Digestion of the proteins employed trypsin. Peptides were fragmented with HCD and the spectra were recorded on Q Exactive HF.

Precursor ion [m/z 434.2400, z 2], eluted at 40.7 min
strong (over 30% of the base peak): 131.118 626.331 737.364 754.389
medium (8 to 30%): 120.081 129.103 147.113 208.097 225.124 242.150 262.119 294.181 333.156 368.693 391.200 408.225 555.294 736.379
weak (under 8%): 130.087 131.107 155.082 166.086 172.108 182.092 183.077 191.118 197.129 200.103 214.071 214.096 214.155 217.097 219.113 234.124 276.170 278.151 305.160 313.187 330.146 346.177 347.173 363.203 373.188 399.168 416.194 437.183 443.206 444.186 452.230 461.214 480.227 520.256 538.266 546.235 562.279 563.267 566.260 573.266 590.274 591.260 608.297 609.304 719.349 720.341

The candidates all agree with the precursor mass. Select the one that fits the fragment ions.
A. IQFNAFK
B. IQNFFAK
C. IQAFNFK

(C)
Matched b and y ions stand at 5 for A, 4 for B and 9 for C.

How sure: 99%
Marked peaks: imm F at 120.081, y1-H2O at 129.103, y1-NH3 at 130.087, y1 at 147.113, internal QA-CO at 172.108, internal AF-CO at 191.118, internal QA at 200.103, a2 at 214.155, internal AF at 219.113, b2-NH3 at 225.124, internal FN-CO at 234.124, b2 at 242.150, internal FN at 262.119, y2-H2O at 276.170, y4++ at 278.151, y2 at 294.181, b3 at 313.187, internal AFN at 333.156, internal QAF at 347.173, y3-NH3 at 391.200, y3 at 408.225, internal QAFN at 461.214, internal AFNF at 480.227, y4-NH3 at 538.266, y4 at 555.294, y5-NH3 at 609.304, y5 at 626.331, y6-NH3 at 737.364, y6 at 754.389